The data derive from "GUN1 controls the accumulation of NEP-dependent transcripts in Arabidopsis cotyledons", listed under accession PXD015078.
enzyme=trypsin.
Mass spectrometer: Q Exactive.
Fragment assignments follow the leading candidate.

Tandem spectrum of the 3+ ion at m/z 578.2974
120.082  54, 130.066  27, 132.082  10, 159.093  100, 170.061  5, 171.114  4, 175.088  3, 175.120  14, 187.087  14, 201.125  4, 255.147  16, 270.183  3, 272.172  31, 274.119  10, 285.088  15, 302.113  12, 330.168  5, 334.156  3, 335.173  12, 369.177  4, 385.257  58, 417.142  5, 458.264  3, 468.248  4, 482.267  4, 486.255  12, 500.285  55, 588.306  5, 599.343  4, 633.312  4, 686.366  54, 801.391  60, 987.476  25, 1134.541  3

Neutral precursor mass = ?
With 1.00728 as the proton mass, (m/z − 1.00728) × 3 = 1731.870 Da.

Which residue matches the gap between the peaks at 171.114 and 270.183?
The gap amounts to 99.069; the matching residue is valine (V) at residue mass 99.068.

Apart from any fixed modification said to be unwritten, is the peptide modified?
No modifications to list.

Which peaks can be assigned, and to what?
[(175.120, "y1"), (272.172, "y2"), (385.257, "y3"), (500.285, "y4"), (686.366, "y5"), (801.391, "y6"), (987.476, "y7"), (1134.541, "y8"), (171.114, "b2"), (270.183, "b3"), (486.255, "b5"), (599.343, "b6"), (255.147, "y2-NH3"), (335.173, "y5-NH3++"), (468.248, "b5-H2O"), (458.264, "a5"), (201.125, "int. VT"), (274.119, "int. WD-CO"), (302.113, "int. WD"), (330.168, "int. TDL"), (334.156, "int. FW"), (417.142, "int. DWD"), (120.082, "F immonium"), (159.093, "W immonium")]

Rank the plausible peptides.
LGVTDLFWDWDLPR
Probability: 99%
Close rivals: n/a

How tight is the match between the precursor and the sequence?
Theoretical m/z 578.2946; mass error +4.8 ppm.

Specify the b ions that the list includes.
b2, b3, b5 and b6.

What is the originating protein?
Isocitrate lyase (ICL, P28297), residues 364 to 377 (other genes whose proteins hold it: 1).

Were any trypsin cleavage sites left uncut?
There are none.